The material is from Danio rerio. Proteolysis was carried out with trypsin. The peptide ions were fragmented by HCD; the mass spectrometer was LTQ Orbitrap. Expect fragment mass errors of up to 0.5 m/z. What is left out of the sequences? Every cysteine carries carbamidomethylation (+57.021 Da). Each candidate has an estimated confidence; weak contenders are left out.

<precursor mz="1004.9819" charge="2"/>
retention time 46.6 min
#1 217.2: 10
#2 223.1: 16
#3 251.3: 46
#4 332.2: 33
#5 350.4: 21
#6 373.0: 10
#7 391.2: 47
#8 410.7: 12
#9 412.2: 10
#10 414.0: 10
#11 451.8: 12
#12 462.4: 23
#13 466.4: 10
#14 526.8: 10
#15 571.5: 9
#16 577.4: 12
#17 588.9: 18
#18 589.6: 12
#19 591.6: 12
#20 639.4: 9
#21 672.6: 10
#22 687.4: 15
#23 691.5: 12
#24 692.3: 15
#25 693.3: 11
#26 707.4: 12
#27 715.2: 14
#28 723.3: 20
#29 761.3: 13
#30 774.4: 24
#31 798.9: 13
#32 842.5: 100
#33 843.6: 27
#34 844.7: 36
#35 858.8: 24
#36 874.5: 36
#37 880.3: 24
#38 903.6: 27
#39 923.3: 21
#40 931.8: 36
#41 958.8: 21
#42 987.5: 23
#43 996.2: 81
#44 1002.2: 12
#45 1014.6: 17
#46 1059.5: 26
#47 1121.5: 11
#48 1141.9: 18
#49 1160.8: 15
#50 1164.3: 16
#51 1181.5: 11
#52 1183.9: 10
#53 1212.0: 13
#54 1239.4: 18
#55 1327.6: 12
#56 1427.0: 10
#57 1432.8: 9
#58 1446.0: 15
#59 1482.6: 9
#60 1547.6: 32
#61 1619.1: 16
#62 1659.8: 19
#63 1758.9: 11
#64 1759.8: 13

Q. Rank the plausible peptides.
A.
1) HLVENNKDMVHDDAPFK	very strong

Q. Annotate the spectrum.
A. 996.2: p-H2O^2+; 391.2: y3; 251.3: b2; 931.8: b16^2+; 332.2: b3-H2O; 1547.6: b13; 1059.5: y9; 462.4: y4; 350.4: b3; 1659.8: y14; 223.1: a2; 692.3: y6; 1759.8: y15 13C; 707.4: b6; 577.4: y5; 1758.9: y15; 1432.8: b12

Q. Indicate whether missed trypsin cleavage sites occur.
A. 1, located after K7.

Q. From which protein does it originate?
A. Vitellogenin 6 precursor (vtg6, A0A8M1NG90), residues 327 to 343.